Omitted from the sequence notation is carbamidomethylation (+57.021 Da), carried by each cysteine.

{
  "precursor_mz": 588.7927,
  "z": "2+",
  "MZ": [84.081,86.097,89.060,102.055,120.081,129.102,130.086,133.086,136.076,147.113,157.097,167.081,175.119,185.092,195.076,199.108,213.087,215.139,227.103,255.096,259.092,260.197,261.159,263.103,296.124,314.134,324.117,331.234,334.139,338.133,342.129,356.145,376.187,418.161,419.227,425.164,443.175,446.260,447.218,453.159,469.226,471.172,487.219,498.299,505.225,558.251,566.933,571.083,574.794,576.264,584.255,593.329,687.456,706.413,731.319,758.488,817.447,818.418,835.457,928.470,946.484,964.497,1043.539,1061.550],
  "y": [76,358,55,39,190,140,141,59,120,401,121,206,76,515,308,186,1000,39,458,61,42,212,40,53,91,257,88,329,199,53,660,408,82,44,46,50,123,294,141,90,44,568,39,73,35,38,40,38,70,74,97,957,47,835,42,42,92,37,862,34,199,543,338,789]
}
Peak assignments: imm. K-17 = 84.081; imm. L/I = 86.097; imm. E = 102.055; imm. F = 120.081; y1-18 = 129.102; y1-17 = 130.086; y1 = 147.113; a2 = 185.092; b2-18 = 195.076; PE-28 internal = 199.108; b2 = 213.087; PE internal = 227.103; EE internal = 259.092; y2 = 260.197; IF internal = 261.159; FD internal = 263.103; a3 = 314.134; b3-18 = 324.117; y3 = 331.234; FDA internal = 334.139; PEE-18 internal = 338.133; b3 = 342.129; PEE internal = 356.145; IFD internal = 376.187; a4 = 443.175; y4 = 446.260; b4-18 = 453.159; PEEI internal = 469.226; b4 = 471.172; EIFD internal = 505.225; b5 = 584.255; y5 = 593.329; y6 = 706.413; b6 = 731.319; y7-18 = 817.447; y7 = 835.457; y8-18 = 946.484; y8 = 964.497; y9-18 = 1043.539; y9 = 1061.550
Proposed sequence: [Formyl]-SPEEIFDALK - 80%; alternatively S[Formyl]PEEIFDALK - 10%

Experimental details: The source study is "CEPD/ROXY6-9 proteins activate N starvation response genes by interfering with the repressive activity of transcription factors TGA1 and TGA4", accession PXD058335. Species of origin: Arabidopsis thaliana. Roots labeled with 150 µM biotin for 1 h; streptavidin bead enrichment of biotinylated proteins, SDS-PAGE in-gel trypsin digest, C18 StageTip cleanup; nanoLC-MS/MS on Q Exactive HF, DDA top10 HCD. Conditions of this sample: strain: Col-0; material: root; treatment: biotin 150 µM, 1 h; extract: streptavidin pull-down of biotinylated proteins. Digestion enzyme: trypsin. Spectra were acquired on Q Exactive HF. Fragments with a clear isotope pattern were recalculated as singly charged ions.